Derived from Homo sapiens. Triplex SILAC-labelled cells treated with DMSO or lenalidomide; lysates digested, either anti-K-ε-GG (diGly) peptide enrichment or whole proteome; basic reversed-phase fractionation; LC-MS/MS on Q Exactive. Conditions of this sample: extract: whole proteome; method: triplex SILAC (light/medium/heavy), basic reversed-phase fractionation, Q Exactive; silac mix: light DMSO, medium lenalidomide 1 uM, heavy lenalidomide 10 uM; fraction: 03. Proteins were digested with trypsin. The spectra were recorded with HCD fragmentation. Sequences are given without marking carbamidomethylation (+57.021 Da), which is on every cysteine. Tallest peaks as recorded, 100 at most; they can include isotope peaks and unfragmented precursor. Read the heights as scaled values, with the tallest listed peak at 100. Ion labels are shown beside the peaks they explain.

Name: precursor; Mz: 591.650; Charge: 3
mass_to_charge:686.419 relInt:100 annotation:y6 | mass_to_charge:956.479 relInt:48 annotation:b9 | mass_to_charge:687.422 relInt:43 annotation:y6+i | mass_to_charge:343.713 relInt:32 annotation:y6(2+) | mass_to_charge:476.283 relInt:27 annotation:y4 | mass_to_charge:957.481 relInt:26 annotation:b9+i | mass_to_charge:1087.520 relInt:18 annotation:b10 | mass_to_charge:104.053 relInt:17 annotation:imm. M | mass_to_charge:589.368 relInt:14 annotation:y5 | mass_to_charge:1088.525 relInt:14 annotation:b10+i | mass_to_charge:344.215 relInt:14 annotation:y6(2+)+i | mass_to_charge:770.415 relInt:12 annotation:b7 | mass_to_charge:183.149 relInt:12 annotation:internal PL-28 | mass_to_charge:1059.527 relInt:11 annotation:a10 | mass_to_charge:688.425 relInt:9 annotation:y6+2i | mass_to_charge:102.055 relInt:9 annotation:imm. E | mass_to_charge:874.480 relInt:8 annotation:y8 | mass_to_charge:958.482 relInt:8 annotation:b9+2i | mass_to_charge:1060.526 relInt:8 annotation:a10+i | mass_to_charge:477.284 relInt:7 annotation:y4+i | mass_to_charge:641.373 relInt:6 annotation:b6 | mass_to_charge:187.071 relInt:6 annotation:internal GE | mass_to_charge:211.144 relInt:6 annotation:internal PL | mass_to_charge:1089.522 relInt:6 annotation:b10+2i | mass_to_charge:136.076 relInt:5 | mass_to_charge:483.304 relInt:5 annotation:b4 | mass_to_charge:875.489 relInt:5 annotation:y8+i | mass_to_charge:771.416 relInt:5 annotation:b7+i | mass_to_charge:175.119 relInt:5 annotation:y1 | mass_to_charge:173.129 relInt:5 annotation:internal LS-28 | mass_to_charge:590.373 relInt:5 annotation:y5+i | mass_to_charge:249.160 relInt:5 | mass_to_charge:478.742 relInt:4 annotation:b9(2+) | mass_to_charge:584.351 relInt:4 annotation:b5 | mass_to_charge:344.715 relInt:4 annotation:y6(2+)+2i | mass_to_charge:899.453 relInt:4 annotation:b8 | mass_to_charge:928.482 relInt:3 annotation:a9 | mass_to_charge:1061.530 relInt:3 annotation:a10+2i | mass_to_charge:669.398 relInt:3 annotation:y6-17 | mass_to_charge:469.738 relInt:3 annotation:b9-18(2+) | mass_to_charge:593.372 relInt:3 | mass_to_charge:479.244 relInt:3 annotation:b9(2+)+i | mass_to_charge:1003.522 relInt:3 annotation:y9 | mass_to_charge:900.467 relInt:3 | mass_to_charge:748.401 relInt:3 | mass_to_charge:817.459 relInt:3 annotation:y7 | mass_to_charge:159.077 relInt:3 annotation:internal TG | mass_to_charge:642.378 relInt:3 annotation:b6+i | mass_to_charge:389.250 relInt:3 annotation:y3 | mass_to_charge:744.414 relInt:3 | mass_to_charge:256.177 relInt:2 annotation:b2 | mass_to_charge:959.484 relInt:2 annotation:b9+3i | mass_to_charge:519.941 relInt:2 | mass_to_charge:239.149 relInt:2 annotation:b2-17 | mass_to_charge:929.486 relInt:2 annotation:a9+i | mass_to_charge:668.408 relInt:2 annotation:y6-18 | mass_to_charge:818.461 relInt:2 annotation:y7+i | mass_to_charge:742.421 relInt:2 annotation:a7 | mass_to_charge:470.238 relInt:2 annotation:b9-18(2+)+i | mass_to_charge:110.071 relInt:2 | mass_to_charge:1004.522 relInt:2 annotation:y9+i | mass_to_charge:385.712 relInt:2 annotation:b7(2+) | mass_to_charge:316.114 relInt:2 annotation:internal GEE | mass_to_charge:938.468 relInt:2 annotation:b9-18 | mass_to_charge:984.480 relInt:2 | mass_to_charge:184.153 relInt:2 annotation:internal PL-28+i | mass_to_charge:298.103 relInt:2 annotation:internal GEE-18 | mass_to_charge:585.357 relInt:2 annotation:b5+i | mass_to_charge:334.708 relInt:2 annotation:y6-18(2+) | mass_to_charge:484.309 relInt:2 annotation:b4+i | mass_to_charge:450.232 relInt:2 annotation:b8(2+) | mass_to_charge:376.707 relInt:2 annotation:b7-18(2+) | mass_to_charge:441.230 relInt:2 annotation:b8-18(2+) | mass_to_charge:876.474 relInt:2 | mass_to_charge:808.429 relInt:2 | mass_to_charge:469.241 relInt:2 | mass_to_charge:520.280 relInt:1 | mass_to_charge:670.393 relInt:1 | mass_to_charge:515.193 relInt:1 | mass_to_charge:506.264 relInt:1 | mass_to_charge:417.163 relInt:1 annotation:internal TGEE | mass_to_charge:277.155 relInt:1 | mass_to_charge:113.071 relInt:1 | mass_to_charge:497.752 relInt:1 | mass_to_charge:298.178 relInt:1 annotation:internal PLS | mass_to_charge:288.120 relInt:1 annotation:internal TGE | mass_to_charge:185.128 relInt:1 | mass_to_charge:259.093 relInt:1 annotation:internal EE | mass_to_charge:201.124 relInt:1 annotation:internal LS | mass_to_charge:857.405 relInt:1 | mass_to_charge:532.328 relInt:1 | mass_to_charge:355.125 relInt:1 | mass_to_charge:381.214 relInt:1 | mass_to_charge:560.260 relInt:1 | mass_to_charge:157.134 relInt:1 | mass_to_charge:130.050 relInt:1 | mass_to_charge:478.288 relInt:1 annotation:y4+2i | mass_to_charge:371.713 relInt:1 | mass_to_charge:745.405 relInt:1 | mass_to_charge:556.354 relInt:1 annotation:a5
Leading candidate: VRVQTGEEGMPLSTIR
P(correct): 99%
Formula: C74H129N23O25S
Calculated monoisotopic mass: 1771.9251 Da
Share of listed intensity explained: 92%
Bonds covered: 12 of 15
Organism: Homo sapiens
Residues whose order the peaks leave open: V1-R2, V3-Q4, T14-I15